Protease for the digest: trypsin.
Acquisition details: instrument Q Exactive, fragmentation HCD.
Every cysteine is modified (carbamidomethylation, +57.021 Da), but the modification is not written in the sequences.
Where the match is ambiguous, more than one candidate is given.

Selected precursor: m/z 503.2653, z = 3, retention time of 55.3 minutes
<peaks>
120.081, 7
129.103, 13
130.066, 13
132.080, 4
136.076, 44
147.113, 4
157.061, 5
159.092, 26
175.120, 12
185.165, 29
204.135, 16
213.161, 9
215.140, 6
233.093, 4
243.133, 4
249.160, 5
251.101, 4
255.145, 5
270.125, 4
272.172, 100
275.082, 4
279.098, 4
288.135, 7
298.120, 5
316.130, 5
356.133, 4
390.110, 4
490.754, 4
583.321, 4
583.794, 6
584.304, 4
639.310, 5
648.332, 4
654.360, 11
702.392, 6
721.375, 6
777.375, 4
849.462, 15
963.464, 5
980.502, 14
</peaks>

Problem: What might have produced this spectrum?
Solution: VLEWMFNRIDGK (99%)

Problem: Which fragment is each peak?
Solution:
m/z 120.081: immonium F
m/z 129.103: y1-H2O
m/z 147.113: y1
m/z 159.092: immonium W
m/z 185.165: a2
m/z 204.135: y2
m/z 213.161: b2
m/z 490.754: y8(2+)
m/z 583.794: y9(2+)
m/z 639.310: y10-H2O(2+)
m/z 702.392: y6
m/z 849.462: y7
m/z 980.502: y8

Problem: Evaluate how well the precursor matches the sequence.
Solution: The error is +5.8 ppm relative to the theoretical m/z of 503.2624.

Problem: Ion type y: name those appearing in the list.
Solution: y1, y2, y6, y7, y8 and y9.

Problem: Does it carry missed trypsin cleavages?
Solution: Missed cleavages: 1; C-terminal to R8.